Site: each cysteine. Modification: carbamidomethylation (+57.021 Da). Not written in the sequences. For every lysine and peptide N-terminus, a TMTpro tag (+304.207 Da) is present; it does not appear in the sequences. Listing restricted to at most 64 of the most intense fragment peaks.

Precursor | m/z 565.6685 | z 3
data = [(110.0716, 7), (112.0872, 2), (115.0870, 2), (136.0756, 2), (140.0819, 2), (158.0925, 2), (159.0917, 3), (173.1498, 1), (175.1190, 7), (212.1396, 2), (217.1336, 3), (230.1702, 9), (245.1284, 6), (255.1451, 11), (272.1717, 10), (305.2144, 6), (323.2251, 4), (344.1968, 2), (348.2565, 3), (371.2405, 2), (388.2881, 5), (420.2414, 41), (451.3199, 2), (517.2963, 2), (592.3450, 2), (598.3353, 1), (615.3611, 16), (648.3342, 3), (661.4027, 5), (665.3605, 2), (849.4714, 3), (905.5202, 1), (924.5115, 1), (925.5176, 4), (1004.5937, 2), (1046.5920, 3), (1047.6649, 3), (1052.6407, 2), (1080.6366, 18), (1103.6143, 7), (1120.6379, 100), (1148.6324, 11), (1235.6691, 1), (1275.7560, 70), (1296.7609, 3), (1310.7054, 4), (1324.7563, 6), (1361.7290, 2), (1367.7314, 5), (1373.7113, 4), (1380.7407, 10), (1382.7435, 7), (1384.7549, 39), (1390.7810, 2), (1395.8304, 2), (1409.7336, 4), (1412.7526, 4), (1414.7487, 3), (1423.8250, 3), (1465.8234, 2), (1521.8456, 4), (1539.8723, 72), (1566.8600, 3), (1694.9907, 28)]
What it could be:
1) DPMKPFVPR: 0.99
Modified residues: only the fixed ones
Elemental formula: C66[13C]14H129N15[15N]4O18S
Intensity explained: 42%
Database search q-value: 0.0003
Source protein: Alpha-1,4 glucan phosphorylase (PYGL, A0A9F2R5Y2)
Identified fragments: y8 (1275.7560), b1 (420.2414), precursor (1694.9907), b4 (1080.6366), y5 (615.3611), y2-NH3 (255.1451), y2 (272.1717), y1 (175.1190), whole tag (305.2144), b6 (1324.7563), int. PMK (661.4027), b7 (1423.8250), y6 (1047.6649), a6 (1296.7609), b3 (648.3342), b2 (517.2963), int. PFV (344.1968), a4 (1052.6407), y3 (371.2405), immonium R-NH3 (112.0872), y1-NH3 (158.0925), int. PMKPFV (1004.5937), a7 (1395.8304), y5-NH3 (598.3353), int. PMKPF (905.5202)

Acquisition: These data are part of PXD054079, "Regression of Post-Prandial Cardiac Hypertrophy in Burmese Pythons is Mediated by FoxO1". The sample is from Python bivittatus. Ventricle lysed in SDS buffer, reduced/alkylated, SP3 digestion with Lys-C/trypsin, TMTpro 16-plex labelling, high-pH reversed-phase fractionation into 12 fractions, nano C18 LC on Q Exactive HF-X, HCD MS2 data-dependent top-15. Proteins were subjected to digestion with trypsin. MS used: Q Exactive HF-X. Where isotope peaks gave a fragment's charge, it was converted to its singly charged m/z.